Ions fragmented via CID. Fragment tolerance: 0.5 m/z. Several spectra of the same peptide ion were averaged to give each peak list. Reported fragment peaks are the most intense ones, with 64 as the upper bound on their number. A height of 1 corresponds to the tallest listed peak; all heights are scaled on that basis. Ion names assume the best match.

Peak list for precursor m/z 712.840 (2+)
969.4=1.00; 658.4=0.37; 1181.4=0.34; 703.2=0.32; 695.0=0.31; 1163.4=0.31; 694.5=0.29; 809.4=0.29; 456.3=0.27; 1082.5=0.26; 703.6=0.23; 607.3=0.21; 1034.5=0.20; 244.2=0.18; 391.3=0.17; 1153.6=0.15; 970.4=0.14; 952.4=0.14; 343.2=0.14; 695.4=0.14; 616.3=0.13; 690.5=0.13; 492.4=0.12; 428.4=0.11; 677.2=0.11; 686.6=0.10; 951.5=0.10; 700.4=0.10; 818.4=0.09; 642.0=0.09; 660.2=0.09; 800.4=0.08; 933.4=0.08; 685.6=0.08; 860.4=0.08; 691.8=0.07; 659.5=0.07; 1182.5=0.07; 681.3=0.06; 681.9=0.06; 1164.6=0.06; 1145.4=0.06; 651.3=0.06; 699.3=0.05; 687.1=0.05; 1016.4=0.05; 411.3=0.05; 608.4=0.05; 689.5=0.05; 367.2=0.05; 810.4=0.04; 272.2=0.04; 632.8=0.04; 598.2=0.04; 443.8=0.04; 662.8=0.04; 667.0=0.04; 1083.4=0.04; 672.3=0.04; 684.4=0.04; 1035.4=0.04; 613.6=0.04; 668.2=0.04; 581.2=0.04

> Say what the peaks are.
969.4: y8, 1181.4: b11, 809.4: y7, 456.3: b5, 1082.5: y9, 607.3: y5, 1034.5: b10, 244.2: y2 or a3, 391.3: y3, 1153.6: y10, 970.4: y8 M+1, 952.4: y8-NH3, 343.2: b4, 616.3: b6, 492.4: y4, 951.5: y8-H2O, 818.4: b8, 642.0: y11++, 800.4: b8-H2O, 933.4: b9, 1182.5: b11 M+1, 699.3: b7-H2O, 1016.4: b10-H2O, 608.4: y5 M+1, 810.4: y7 M+1, 272.2: b3, 598.2: b6-H2O, 1083.4: y9 M+1, 1035.4: b10 M+1

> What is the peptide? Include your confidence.
AAEAIC[+57.0215]TTDTFPK
Chance of being right: 99%
Alternatives: nothing close

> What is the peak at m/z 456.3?
m/z 456.3 represents b5, namely the first 5 residues (AAEAI), charge 1+.

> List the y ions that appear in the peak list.
y3, y4, y5, y7, y8, y9, y10 and y11.

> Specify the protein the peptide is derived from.
Arginine biosynthesis bifunctional protein ArgJ, mitochondrial (SPBC1271.14, O94346), residues 183 to 195.

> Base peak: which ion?
At m/z 969.4 the ion is y8, which denotes the last 8 residues (CTTDTFPK), charge 1+.